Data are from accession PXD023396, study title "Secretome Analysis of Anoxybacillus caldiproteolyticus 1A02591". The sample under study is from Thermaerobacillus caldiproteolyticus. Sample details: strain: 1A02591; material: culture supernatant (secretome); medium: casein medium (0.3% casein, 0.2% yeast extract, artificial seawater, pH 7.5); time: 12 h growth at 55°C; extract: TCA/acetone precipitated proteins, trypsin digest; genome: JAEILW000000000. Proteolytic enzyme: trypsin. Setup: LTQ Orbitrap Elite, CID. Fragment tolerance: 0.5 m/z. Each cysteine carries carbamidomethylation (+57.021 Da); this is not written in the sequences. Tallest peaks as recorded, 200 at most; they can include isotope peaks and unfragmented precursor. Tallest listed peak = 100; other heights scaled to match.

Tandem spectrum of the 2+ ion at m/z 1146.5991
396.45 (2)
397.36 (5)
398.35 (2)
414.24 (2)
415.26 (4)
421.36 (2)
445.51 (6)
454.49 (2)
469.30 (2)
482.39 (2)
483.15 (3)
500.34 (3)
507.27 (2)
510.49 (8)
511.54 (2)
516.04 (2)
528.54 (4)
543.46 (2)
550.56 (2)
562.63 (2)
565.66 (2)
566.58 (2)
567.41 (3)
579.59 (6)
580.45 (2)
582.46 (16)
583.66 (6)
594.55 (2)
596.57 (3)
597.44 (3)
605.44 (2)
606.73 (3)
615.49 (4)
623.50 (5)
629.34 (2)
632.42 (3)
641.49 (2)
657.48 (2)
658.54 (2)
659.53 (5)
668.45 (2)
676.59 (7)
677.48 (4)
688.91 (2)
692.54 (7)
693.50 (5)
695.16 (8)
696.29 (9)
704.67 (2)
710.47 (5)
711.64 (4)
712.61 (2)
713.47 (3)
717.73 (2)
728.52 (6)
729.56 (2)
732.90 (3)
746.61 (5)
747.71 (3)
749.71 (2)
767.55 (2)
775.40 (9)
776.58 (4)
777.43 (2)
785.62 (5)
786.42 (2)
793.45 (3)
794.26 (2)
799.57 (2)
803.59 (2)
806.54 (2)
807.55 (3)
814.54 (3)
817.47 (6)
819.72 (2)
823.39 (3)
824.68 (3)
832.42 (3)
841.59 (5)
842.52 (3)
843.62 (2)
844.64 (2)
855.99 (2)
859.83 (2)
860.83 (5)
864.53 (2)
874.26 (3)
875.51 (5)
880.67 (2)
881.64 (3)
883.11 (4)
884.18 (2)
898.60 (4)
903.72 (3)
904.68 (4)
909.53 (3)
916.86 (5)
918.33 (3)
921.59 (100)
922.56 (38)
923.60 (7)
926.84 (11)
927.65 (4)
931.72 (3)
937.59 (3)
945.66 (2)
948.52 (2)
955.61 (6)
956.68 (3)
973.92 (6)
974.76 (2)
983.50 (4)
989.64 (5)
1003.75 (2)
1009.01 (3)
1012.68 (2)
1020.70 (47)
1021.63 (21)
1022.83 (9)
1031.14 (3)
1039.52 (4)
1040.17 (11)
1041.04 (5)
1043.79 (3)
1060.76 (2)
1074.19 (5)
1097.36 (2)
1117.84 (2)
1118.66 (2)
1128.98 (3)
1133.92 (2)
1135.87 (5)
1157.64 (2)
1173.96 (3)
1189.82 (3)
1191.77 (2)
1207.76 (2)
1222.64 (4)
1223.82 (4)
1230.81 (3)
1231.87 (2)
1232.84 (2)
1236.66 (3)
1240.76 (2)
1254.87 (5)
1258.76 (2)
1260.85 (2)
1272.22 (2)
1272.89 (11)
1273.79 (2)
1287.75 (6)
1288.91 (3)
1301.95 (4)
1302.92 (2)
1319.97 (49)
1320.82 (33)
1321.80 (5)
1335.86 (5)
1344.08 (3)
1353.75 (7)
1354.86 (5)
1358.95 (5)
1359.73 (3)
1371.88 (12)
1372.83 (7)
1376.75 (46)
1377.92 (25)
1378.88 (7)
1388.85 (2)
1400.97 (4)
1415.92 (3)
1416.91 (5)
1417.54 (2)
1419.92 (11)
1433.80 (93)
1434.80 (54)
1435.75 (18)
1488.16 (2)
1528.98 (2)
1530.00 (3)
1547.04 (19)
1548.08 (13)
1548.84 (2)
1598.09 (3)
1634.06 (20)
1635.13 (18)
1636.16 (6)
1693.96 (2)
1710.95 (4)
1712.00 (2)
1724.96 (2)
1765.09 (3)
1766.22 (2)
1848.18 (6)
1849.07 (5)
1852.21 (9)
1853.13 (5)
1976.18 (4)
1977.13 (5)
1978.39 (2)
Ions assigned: y4 = 445.51, y5 = 582.46, y7 = 824.68, y8 = 921.59, y9 = 1020.70, y10 = 1135.87, y12 = 1319.97, y13 = 1376.75, y14 = 1433.80, y15 = 1547.04, y16 = 1634.06, y17 = 1765.09, y18 = 1852.21, y18++ = 926.84, b5 = 528.54, b6 = 659.53, b7 = 746.61, b12 = 1157.64, b13 = 1272.89, b14 = 1371.88, b16 = 1598.09, b17 = 1710.95, b18 = 1848.18, b19 = 1976.18, y8-H2O = 903.72, y8-NH3 = 904.68, y12-H2O = 1301.95, y13-H2O = 1358.95, y14-H2O = 1415.92, y14-NH3 = 1416.91, y15-H2O = 1528.98, y15-NH3 = 1530.00, b5-H2O = 510.49, b6-H2O = 641.49, b7-H2O = 728.52, b8-H2O = 841.59, b9-H2O = 898.60, b10-H2O = 955.61, b13-H2O = 1254.87, a10 = 945.66, b5-H2O iso1 = 511.54, y5 iso1 = 583.66, b7-H2O iso1 = 729.56, b7 iso1 = 747.71, b8-H2O iso1 = 842.52, y8 iso1 = 922.56, b10-H2O iso1 = 956.68, y9 iso1 = 1021.63, b13 iso1 = 1273.79, y12 iso1 = 1320.82, b14 iso1 = 1372.83, y13 iso1 = 1377.92, y14 iso1 = 1434.80, y15 iso1 = 1548.08, y16 iso1 = 1635.13, b17 iso1 = 1712.00, y17 iso1 = 1766.22, b18 iso1 = 1849.07, y18 iso1 = 1853.13, b19 iso1 = 1977.13
Rank 1: VDIISMSLGGPSDVPELHQAVK [very high, 99%]
PTMs: none
Chemical formula: C100H166N26O33S
Monoisotopic mass: 2291.1831 Da
Mass error: +0.2 ppm
Matched intensity: 63%
Bonds covered: 15 of 21
Source protein: Major intracellular serine protease (HNR31_003402, A0A7V9Z9R1)
Neutral mass: 2291.184 Da